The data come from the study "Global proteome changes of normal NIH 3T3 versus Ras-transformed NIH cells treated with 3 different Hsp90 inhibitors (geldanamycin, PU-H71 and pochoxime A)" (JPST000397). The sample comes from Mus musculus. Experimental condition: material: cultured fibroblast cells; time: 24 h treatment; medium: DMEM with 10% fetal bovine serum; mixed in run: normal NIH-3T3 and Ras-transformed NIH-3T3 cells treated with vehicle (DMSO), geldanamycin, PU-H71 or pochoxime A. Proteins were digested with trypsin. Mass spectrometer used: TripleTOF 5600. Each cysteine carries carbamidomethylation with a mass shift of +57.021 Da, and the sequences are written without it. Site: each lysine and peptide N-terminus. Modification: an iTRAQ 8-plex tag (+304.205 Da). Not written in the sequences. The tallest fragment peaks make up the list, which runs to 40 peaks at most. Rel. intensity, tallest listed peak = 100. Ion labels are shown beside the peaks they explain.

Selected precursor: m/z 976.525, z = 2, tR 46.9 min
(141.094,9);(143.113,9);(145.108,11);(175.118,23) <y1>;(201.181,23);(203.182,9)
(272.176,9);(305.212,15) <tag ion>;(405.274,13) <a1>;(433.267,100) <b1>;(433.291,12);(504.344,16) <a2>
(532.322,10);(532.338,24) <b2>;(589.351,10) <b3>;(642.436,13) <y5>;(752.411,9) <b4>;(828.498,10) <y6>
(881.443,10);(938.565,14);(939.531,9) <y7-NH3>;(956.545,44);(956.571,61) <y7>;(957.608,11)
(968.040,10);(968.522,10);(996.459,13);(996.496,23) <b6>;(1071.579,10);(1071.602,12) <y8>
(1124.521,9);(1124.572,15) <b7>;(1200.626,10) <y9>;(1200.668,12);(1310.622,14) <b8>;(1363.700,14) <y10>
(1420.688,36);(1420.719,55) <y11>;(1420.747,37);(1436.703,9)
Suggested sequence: QVGYEDQWLQLLR (99%)
Elemental formula: C82[13C]7H138N23[15N]O25
Bond coverage: 9 of 12
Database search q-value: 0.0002
Protein match: Multifunctional procollagen lysine hydroxylase and glycosyltransferase LH3 (Plod3, Q9R0E1)
Location: 619-631
Protein's organism: Mus musculus
Measured neutral mass: 1951.035 Da
Residues whose order the peaks leave open: L9-L12